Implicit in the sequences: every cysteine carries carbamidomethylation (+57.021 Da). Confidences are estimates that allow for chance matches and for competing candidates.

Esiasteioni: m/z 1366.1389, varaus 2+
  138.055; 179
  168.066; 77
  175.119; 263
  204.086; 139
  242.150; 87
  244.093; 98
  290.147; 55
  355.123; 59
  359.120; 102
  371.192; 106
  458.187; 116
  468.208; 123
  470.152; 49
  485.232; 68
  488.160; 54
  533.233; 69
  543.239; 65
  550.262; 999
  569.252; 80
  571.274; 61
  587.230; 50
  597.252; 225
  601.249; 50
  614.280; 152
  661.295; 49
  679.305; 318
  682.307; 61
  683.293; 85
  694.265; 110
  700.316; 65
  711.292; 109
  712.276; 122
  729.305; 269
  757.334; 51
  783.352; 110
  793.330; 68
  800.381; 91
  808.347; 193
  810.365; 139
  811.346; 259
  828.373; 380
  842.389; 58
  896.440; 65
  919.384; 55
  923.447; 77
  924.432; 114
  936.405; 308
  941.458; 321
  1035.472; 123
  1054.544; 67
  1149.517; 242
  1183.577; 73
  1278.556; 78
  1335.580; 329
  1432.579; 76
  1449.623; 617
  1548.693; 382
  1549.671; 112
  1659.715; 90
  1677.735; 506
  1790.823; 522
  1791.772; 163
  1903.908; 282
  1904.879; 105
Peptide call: AGLENEDVIIEVNGENVQEEPYDR
Probability: 99%
Modifications: none
Chemical formula: C115H179N31O46
Calculated monoisotopic mass: 2730.2620 Da
Matched intensity: 82%
Protein's organism: Mus musculus
What each peak is: y4 550.262; y12 1449.623; y15 1790.823; y14 1677.735; y13 1548.693; b8 828.373; y11 1335.580; b9 941.458; y5 679.305; y7 936.405; y16 1903.908; b7 729.305; y1 175.119; b8-17 811.346; y9 1149.517; b6-17 597.252; y6 808.347; b6 614.280; b8-18 810.365; y8 1035.472; b5-17 468.208; b7-17 712.276; int NEDV 458.187; b9-17 924.432; b7-18 711.292; b4 371.192; int NED 359.120; int EN 244.093; a8 800.381; y14-18 1659.715; b3 242.150; y10 1278.556; b9-18 923.447; b11 1183.577; y4-17 533.233; b5 485.232; b10 1054.544; y7-17 919.384; y2 290.147; int ENED 488.160; y5-18 661.295

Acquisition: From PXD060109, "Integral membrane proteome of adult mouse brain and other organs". Sampled organism(s): Mus musculus. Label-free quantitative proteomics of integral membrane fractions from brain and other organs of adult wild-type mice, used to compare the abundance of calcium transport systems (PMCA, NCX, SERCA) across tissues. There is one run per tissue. Experimental condition: genotype: wild type; material: kidney; extract: integral membrane fraction (carbonate-extracted); time: adult. Peptides were generated by digestion with trypsin.